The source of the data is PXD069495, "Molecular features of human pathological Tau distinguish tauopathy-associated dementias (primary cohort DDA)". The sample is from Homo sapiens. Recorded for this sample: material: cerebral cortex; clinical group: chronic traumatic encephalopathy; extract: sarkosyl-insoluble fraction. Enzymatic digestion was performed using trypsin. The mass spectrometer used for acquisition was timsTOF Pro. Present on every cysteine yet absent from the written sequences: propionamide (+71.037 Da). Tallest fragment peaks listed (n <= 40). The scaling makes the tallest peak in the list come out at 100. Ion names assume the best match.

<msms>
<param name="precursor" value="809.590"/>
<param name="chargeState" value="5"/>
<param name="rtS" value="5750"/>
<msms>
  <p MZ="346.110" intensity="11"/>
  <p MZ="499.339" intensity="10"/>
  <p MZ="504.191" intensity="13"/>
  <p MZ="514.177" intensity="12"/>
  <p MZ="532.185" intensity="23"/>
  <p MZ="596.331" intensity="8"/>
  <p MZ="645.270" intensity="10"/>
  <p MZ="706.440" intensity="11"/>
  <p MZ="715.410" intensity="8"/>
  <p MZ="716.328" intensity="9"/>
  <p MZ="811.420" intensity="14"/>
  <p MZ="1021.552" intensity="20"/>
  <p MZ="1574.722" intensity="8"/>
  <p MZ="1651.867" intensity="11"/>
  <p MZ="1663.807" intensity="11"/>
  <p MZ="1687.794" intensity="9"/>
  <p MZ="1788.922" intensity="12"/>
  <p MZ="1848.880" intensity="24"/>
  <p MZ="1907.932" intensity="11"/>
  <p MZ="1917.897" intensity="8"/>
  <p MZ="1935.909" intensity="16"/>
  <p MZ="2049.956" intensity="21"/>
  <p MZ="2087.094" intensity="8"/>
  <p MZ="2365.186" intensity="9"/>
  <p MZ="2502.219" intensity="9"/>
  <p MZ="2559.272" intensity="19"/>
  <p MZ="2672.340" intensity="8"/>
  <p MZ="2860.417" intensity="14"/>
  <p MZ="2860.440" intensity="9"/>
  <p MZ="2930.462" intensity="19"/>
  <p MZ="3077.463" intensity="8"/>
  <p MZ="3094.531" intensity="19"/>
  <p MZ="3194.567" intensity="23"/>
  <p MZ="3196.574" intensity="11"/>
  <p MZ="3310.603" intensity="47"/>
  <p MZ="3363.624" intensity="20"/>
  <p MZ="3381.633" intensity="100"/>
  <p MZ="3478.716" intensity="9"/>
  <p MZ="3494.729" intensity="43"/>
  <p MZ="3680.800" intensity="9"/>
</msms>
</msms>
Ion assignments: b3-H2O 346.11 | b4-H2O 532.19 | y6 596.33 | b5-H2O 645.27 | y8 811.42 | y10 1021.55 | y16 1651.87 | y17 1788.92 | y20 2087.09 | y22 2365.19 | y23 2502.22 | y24 2559.27 | y25 2672.34 | y27 2860.42 | y29 3094.53 | y31 3310.60 | y32-H2O 3363.62 | y32 3381.63 | y33 3494.73 | y34 3680.80
Candidates, best first:
1. EM(+15.99)SWIADTYASTIGHYDINAHACVTGKPISQGGIHGR, 0.90
PTMs: oxidation on M2; Elemental formula: C175H267N51O56S2; Monoisotopic mass: 4042.9054 Da; Explained intensity: 62%; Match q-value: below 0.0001; Precursor neutral mass: 4042.914 Da; Order taken from the database: E1-S3, D7-T8, Y9-A10, S11-T12, Y16-D17, I18-A20, A22-K27, P28-I29, S30-Q31, G32-R37